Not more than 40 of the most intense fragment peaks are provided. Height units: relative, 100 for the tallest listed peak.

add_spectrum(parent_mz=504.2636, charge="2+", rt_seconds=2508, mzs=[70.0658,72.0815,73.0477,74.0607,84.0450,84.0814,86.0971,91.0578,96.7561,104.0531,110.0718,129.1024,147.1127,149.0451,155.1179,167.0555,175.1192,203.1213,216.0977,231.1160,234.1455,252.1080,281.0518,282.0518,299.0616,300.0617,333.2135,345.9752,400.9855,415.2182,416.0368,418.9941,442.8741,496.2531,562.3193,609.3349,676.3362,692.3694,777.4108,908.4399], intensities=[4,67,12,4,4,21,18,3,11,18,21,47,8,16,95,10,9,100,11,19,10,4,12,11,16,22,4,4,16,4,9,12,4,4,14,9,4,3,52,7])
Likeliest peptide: VMSQTQVSK
Match probability: 99%
Mods: none
Calculated mass: 1006.5117 Da
Share of listed intensity explained: 53%
Bonds covered: 5 of 8
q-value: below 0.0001
Neutral mass: 1006.513 Da
Stretches of unproven order: V1-M2, S3-Q4, T5-Q6
Peaks accounted for: 147.1127: y1; 234.1455: y2; 333.2135: y3; 562.3193: y5; 777.4108: y7; 231.1160: b2; 129.1024: y1-H2O; 203.1213: a2; 216.0977: internal SQ; 72.0815: immonium V; 74.0607: immonium T; 84.0450: immonium Q-NH3; 84.0814: immonium K-NH3; 104.0531: immonium M

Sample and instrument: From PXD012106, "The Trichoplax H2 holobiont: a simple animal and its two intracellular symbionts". Source organism: Trichoplax sp. H2. Sample details: material: whole animals. Protein digestion was performed with trypsin. Mass spectrometer Q Exactive, fragmentation HCD.